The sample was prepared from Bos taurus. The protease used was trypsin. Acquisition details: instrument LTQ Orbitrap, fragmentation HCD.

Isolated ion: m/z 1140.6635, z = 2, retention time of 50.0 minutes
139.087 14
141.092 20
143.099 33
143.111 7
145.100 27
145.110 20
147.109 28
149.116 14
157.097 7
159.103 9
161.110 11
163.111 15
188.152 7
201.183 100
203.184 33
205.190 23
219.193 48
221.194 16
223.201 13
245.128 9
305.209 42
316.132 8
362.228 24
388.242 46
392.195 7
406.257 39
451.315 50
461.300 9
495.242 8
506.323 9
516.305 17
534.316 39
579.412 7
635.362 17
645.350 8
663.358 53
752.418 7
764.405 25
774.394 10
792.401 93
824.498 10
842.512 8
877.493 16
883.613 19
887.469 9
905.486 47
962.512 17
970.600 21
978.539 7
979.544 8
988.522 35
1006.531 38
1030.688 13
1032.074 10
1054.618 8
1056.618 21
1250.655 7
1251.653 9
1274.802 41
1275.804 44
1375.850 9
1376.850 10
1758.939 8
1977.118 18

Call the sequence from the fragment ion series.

For the precursor at m/z 1140.6635 in charge state 2+, the neutral mass is 2279.312 Da.

Reading the y ions from the C-terminus, with water plus a proton (19.018) as the start:
y1 451.315: +432.297 = K(+304.21)
y2 883.613: +432.298 = K(+304.21)
y3 1030.688: +147.075 = F
y5 1274.802: +244.114 = a mass that would fit F + P, or L/I + M
y6 1375.850: +101.048 = T
Step from the last y ion to MH+: 904.47 = a gap that this step does not resolve

b series (read from the N-terminus; start 1.007, a proton):
b1 406.257: +405.250 = T with the terminal +304.21
b2 534.316: +128.059 = Q
b3 663.358: +129.042 = E
b4 792.401: +129.043 = E
b5 905.486: +113.085 = L/I
b6 1006.531: +101.045 = T
b8 1250.655: +244.124 = a mass that would fit F + P, or L/I + M
From the final b ion to the whole peptide (MH+ minus water): 1011.65 = a gap that this step does not resolve

The steps fix (+304.21)-TQEELT[244.124]FK(+304.21)K(+304.21), where a mass stands for residues that they leave open. Mass does not tell L from I, so L stands for either.

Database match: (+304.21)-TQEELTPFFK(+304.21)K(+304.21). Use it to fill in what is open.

244.124 Da is PF, whose residues add up to 244.121.
Calculated mass 2279.329 Da; observed 2279.312 Da.

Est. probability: 0.99
Matched peaks: 451.315: y1, 883.613: y2, 1030.688: y3, 1274.802: y5, 1375.850: y6, 406.257: b1, 534.316: b2, 663.358: b3, 792.401: b4, 905.486: b5, 1006.531: b6, 1250.655: b8, 516.305: b2-H2O, 645.350: b3-H2O, 774.394: b4-H2O, 887.469: b5-H2O, 988.522: b6-H2O, 506.323: a2, 635.362: a3, 764.405: a4, 877.493: a5, 978.539: a6, 392.195: PFF internal, 824.498: PFFK(+304.21) internal, 305.209: whole tag, 979.544: a6 13C, 1251.653: b8 13C, 1275.804: y5 13C, 1376.850: y6 13C